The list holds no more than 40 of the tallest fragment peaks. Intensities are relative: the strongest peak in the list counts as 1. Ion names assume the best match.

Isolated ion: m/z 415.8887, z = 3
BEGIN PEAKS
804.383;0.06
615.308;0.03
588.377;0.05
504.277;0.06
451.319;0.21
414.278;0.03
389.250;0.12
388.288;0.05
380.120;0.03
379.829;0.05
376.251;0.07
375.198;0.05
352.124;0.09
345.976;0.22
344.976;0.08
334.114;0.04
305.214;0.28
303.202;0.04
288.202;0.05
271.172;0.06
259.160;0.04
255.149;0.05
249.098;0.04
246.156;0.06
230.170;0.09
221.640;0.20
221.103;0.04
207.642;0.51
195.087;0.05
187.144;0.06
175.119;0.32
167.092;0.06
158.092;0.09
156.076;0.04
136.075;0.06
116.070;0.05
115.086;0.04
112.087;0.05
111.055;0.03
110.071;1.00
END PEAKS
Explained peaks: 175.119: y1, 288.202: y2, 389.250: y3, 504.277: y4, 804.383: y7, 221.640: b1++, 158.092: y1-NH3, 615.308: y5-H2O, 414.278: a1, 110.071: imm(H), 112.087: imm(R-NH3), 305.214: tag ion
Sequence: [TMTpro]-HGNEDTIR (99%)
PTMs: a TMTpro tag on the N-terminus
Source protein: Pre-mRNA-splicing factor SYF1 (Xab2, Q9DCD2)
Taxon: Mus musculus
Order not shown by the fragments: G2-E4

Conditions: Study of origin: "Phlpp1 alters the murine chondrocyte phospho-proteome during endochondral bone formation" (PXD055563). The sample material stems from Mus musculus. Conditions of this sample: material: chondrocytes; extract: total protein (unenriched); fraction: 09. Digestion was done with trypsin. MS/MS acquired on Orbitrap Fusion Lumos.